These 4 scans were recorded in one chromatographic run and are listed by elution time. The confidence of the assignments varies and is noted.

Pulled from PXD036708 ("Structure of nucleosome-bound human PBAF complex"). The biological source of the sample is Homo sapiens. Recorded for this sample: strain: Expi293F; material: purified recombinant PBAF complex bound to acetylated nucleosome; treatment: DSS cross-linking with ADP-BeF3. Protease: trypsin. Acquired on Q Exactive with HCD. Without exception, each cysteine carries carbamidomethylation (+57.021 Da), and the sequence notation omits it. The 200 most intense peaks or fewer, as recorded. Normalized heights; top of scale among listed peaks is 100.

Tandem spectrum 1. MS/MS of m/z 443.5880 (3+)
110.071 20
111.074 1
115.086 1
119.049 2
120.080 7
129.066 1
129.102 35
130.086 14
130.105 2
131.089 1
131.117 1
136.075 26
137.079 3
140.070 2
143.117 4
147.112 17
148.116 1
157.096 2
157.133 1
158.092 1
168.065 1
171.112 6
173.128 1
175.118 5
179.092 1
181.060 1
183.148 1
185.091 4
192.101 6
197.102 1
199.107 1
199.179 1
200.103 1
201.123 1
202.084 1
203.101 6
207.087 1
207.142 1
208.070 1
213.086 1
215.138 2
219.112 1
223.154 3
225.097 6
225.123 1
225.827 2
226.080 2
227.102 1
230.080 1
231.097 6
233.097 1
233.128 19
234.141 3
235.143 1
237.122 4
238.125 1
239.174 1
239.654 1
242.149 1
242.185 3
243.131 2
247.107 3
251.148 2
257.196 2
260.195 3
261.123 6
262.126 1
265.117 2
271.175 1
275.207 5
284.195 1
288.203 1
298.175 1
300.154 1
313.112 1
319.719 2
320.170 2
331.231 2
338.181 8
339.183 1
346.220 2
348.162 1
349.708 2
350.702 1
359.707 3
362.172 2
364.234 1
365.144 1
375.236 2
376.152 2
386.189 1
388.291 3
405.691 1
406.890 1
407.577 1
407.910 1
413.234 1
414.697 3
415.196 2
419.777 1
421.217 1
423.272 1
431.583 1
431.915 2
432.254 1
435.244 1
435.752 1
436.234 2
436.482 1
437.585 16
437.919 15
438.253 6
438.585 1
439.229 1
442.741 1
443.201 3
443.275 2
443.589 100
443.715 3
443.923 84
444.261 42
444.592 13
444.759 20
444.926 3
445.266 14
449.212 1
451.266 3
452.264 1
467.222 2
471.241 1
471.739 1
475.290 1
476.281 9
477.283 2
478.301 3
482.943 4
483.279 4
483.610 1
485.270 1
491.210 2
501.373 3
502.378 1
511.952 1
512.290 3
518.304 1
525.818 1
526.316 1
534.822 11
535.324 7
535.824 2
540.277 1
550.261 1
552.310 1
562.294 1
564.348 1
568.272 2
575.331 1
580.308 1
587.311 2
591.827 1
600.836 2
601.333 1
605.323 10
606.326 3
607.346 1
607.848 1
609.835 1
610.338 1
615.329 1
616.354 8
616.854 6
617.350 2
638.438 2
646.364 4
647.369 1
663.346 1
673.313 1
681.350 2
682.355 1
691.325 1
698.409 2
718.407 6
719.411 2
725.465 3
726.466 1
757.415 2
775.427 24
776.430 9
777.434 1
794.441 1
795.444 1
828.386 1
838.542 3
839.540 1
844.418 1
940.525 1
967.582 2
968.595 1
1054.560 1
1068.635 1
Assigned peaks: 443.589 [parent+++], 443.923 [parent+++ isotope], 444.261 [parent+++ 2nd isotope], 129.102 [y1-H2O], 136.075 [immonium Y], 110.071 [immonium H], 233.128 [a2], 147.112 [y1], 437.585 [parent-H2O+++], 437.919 [parent-H2O+++ isotope], 130.086 [y1-NH3], 444.592 [parent+++ 3rd isotope], 534.822 [y9++], 338.181 [int LSH], 616.354 [y10++], 535.324 [y9++ isotope], 616.854 [y10++ isotope], 261.123 [b2], 438.253 [parent-H2O+++ 2nd isotope], 275.207 [y2], 501.373 [y4], 725.465 [y6], 451.266 [int LSHI], 838.542 [y7], 388.291 [y3], 414.697 [b7++], 137.079 [immonium Y isotope], 130.105 [y1-H2O isotope], 617.350 [y10++ 2nd isotope], 535.824 [y9++ 2nd isotope], 362.172 [b3], 320.170 [int LSH-H2O], 415.196 [b7++ isotope], 491.210 [b4], 638.438 [y5], 467.222 [int ELSH], 319.719 [y5++], 967.582 [y8], 257.196 [y2-H2O], 591.827 [b10++], 339.183 [int LSH isotope], 691.325 [b6], 726.466 [y6 isotope], 438.585 [parent-H2O+++ 3rd isotope], 1054.560 [b9], 607.346 [y10-H2O++], 419.777 [y7++], 471.241 [b8++], 131.089 [y1-NH3 isotope], 475.290 [y8-H2O++], 526.316 [y9-NH3++], 525.818 [y9-H2O++], 839.540 [y7 isotope], 502.378 [y4 isotope], 364.234 [int HII], 607.848 [y10-H2O++ isotope], 111.074 [immonium H isotope], 1068.635 [y9], 148.116 [y1 isotope], 673.313 [b6-H2O], 471.739 [b8++ isotope], 828.386 [b7], 405.691 [b7-H2O++], 262.126 [b2 isotope]
Candidates:
- PYTELSHIIKK | 99%
Theoretical neutral mass: 1327.7500 Da
Bonds covered: 10 of 10
Peptide ends: one end was not made by the enzyme
Residues the ladder does not order: none

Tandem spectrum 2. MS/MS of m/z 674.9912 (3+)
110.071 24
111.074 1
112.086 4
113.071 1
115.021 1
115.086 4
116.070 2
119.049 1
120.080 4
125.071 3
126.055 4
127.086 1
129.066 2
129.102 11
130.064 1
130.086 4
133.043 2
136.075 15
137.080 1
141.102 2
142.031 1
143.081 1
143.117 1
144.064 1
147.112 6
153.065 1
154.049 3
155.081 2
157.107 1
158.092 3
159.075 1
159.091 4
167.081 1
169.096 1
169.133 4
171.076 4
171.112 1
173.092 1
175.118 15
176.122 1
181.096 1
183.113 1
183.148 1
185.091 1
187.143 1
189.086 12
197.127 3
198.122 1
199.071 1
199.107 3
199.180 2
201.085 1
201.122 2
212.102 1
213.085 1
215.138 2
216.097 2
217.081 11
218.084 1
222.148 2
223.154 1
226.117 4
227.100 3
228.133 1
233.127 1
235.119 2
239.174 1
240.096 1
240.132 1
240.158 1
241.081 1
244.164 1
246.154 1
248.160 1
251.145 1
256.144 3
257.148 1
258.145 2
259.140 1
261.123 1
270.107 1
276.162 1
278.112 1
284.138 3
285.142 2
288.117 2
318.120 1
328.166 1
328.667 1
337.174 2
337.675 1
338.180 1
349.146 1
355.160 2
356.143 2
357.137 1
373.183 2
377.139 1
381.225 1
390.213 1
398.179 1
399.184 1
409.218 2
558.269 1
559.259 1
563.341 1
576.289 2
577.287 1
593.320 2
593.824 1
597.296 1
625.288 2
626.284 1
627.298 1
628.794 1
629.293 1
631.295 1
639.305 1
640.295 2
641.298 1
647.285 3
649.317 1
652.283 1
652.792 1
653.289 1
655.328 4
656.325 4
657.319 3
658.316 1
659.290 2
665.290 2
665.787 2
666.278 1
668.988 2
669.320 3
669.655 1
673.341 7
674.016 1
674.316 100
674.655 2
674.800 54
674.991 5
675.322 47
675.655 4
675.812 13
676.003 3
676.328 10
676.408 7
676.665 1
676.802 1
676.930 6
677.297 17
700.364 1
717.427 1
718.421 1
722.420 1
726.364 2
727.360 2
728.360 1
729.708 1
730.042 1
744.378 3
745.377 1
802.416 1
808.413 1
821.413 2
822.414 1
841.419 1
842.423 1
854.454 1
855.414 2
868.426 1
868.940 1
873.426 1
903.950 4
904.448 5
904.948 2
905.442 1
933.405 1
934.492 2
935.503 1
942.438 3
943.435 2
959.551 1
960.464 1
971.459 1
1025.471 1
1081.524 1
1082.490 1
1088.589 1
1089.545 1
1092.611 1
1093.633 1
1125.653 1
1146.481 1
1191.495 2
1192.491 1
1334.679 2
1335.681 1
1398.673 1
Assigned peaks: 110.071 [immonium H], 175.118 [y1], 189.086 [a2], 217.081 [b2], 673.341 [y5], 674.991 [parent+++], 904.448 [y16++ isotope], 159.091 [immonium W], 655.328 [y5-H2O], 903.950 [y16++], 112.086 [immonium R-NH3], 158.092 [y1-NH3], 744.378 [y6], 669.320 [parent-NH3+++], 942.438 [y8], 576.289 [y4], 337.174 [y5++], 904.948 [y16++ 2nd isotope], 625.288 [b6], 726.364 [y6-H2O], 934.492 [b9], 1334.679 [y12-CH4SO], 855.414 [y7], 288.117 [b3], 640.295 [b12++], 409.218 [int ASLH], 373.183 [y3-NH3], 943.435 [y8 isotope], 727.360 [y6-H2O isotope], 821.413 [b8], 668.988 [parent-H2O+++], 669.655 [parent-NH3+++ isotope], 398.179 [int PWN], 390.213 [y3], 276.162 [y2], 328.166 [y5-H2O++], 176.122 [y1 isotope], 745.377 [y6 isotope], 270.107 [b3-H2O], 905.442 [y16++ 3rd isotope], 1335.681 [y12-CH4SO isotope], 597.296 [a6], 1398.673 [y12], 199.071 [b2-H2O], 111.074 [immonium H isotope], 337.675 [y5++ isotope], 935.503 [b9 isotope], 259.140 [y2-NH3], 218.084 [b2 isotope], 338.180 [int SLH], 328.667 [y5-H2O++ isotope], 357.137 [b4-H2O], 157.107 [y1-H2O], 1081.524 [b10], 631.295 [b12-H2O++], 868.426 [y15++], 558.269 [y4-H2O], 1025.471 [y9-CH4SO], 559.259 [y4-NH3], 822.414 [b8 isotope], 728.360 [y6-H2O 2nd isotope]
Candidates:
- SEASLHPVLM(ox)SE(-h2o)APWNTR | 55%
- SEASLHPVLM(ox)S(-h2o)EAPWNTR | 35%
The peaks do not settle the modification site.

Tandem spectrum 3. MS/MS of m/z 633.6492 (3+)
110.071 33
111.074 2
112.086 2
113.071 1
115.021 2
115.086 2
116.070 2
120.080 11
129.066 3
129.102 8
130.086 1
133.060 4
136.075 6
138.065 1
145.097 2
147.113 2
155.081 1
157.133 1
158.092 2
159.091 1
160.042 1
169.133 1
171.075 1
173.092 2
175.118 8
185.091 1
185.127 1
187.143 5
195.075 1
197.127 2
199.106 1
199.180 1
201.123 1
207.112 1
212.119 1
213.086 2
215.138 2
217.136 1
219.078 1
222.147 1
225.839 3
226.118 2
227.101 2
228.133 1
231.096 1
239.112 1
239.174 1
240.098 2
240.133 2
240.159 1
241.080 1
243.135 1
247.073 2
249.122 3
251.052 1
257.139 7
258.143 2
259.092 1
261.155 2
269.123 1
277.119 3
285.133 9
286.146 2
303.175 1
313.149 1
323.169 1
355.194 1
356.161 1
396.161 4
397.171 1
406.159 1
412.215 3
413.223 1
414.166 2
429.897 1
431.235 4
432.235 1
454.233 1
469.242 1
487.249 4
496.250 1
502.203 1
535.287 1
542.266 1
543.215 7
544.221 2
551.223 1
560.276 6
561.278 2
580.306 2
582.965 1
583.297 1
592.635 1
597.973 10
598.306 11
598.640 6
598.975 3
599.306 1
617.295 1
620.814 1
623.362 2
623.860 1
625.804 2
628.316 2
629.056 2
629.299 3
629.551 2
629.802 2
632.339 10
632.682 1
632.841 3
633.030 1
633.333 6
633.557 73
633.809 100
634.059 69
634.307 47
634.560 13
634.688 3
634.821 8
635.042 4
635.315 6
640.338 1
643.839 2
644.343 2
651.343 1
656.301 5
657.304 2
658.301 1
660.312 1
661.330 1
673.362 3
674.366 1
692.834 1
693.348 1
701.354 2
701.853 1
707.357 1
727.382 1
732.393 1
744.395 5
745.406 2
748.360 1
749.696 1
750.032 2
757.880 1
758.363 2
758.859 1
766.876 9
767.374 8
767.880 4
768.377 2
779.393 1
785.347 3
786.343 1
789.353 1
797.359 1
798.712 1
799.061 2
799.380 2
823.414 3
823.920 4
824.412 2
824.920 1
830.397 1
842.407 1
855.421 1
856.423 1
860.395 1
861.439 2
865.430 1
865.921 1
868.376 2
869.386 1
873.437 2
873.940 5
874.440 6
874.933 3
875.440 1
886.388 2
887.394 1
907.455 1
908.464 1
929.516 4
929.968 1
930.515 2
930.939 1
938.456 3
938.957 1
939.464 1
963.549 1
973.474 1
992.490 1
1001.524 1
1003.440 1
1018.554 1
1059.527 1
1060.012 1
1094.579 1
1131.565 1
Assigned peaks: 120.080 [immonium F], 133.060 [y1], 487.249 [y4], 412.215 [b4], 861.439 [y7], 261.155 [y2], 580.306 [b6], 748.360 [y6], 907.455 [b9], 651.343 [b7], 313.149 [b3], 469.242 [y4-H2O], 185.091 [b2], 660.312 [y11++], 908.464 [b9 isotope], 992.490 [y8], 617.295 [y5-NH3], 779.393 [b8]
Candidates:
- SPQVPAAQQMLNFPEKN | 90%
Theoretical neutral mass: 1897.9356 Da
Bonds covered: 12 of 16
Peptide ends: one end was not made by the enzyme
Residues the ladder does not order: S1-P2, P5-A6, N12-F13, P14-E15

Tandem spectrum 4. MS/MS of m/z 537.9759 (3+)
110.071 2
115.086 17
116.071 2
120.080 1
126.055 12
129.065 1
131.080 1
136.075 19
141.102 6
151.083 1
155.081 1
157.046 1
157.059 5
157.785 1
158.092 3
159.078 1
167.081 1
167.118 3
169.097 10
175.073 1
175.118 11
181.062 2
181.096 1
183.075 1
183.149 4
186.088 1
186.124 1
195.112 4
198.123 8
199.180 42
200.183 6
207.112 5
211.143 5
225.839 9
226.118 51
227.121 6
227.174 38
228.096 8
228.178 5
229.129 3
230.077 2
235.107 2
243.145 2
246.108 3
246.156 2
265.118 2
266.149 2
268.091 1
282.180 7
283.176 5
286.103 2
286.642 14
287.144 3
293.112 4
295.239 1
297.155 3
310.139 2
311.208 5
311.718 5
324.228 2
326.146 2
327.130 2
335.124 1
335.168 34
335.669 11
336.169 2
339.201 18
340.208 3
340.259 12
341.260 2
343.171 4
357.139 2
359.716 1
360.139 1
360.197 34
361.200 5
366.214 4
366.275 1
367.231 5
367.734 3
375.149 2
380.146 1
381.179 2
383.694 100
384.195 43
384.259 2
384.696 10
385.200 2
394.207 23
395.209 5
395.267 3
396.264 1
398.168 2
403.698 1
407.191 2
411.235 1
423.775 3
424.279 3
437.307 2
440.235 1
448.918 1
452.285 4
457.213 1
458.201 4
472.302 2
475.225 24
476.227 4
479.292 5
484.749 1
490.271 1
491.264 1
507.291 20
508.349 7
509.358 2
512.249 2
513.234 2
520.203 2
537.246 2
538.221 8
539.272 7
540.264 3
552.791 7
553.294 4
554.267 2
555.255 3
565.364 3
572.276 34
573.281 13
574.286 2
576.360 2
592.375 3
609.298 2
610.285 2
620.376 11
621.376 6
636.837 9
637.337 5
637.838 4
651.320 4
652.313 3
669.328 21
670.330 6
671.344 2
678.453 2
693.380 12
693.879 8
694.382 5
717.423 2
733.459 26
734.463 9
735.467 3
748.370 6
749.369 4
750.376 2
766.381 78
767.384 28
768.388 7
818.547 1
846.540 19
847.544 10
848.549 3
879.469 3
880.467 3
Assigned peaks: 383.694 [y7++], 766.381 [y7], 226.118 [int PQ], 384.195 [y7++ isotope], 199.180 [a2], 227.174 [b2], 335.168 [y6++], 360.197 [y3], 572.276 [y5], 767.384 [y7 isotope], 733.459 [b7], 475.225 [y4], 394.207 [int PAPQ], 669.328 [y6], 507.291 [int PAPQI], 846.540 [b8], 339.201 [int PQI], 286.642 [y5++], 573.281 [y5 isotope], 340.259 [b3], 693.380 [y13++], 335.669 [y6++ isotope], 175.118 [y1], 384.696 [y7++ 2nd isotope], 169.097 [int PA], 847.544 [b8 isotope], 734.463 [b7 isotope], 636.837 [y12++], 693.879 [y13++ isotope], 198.123 [int PQ-CO], 552.791 [y10++], 768.388 [y7 2nd isotope], 508.349 [b5], 282.180 [int LPA], 670.330 [y6 isotope], 141.102 [int PA-CO], 200.183 [a2 isotope], 227.121 [int PQ isotope], 361.200 [y3 isotope], 211.143 [int LP], 637.337 [y12++ isotope], 228.178 [b2 isotope], 694.382 [y13++ 2nd isotope], 395.209 [int PAPQ isotope], 343.171 [y3-NH3], 476.227 [y4 isotope], 458.201 [y4-NH3], 183.149 [int LP-CO], 553.294 [y10++ isotope], 195.112 [int PP], 637.838 [y12++ 2nd isotope], 287.144 [y5++ isotope], 167.118 [int PP-CO], 879.469 [y8], 158.092 [y1-NH3], 297.155 [int APQ], 229.129 [y2-NH3], 880.467 [y8 isotope], 395.267 [int ILPA], 555.255 [y5-NH3], 848.549 [b8 2nd isotope], 735.467 [b7 2nd isotope], 340.208 [int PQI isotope], 327.130 [int PN(deam)N], 246.156 [y2], 266.149 [int PAP], 230.077 [int N(deam)N], 341.260 [b3 isotope], 437.307 [b4], 310.139 [int PPN(deam)], 336.169 [y6++ 2nd isotope], 385.200 [y7++ 3rd isotope], 574.286 [y5 2nd isotope], 407.191 [int PPPN(deam)], 398.168 [int PN(deam)NA], 324.228 [int ILP], 818.547 [a8], 457.213 [y4-H2O], 440.235 [y8++], 186.088 [int NA]
Candidates:
- LILPAPQIPPPN(deam)NAR | 99%
Theoretical neutral mass: 1610.9144 Da
Bonds covered: 12 of 14
Residues the ladder does not order: P6-Q7